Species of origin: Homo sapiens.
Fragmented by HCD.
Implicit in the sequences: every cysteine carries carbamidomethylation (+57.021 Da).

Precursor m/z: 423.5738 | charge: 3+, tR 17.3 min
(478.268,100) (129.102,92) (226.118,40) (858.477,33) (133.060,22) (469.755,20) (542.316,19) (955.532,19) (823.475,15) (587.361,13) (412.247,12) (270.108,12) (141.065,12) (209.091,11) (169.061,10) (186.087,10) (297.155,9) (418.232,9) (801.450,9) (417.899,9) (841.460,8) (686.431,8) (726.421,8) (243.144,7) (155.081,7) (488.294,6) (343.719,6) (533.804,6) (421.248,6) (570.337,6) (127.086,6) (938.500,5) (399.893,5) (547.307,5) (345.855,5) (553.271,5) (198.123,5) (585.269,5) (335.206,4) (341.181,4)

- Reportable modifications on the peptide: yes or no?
  No, there is none to report.

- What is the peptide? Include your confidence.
  ANKPGDVVRAKN
ID confidence: confident

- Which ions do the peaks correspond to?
  133.060 y1, 488.294 y4, 587.361 y5, 686.431 y6, 343.719 y6^2+, 801.450 y7, 858.477 y8, 955.532 y9, 478.268 y9^2+, 542.316 y10^2+, 399.893 y11^3+, 186.087 b2, 243.144 y2-H2O, 570.337 y5-NH3, 335.206 y6-NH3^2+, 938.500 y9-NH3, 469.755 y9-NH3^2+, 533.804 y10-NH3^2+, 169.061 b2-NH3, 297.155 b3-NH3, 226.118 b5-NH3^2+, 417.899 precursor-NH3^3+, 127.086 internal PG-CO, 155.081 internal PG, 270.108 internal PGD, 418.232 precursor-NH3^3+ isotope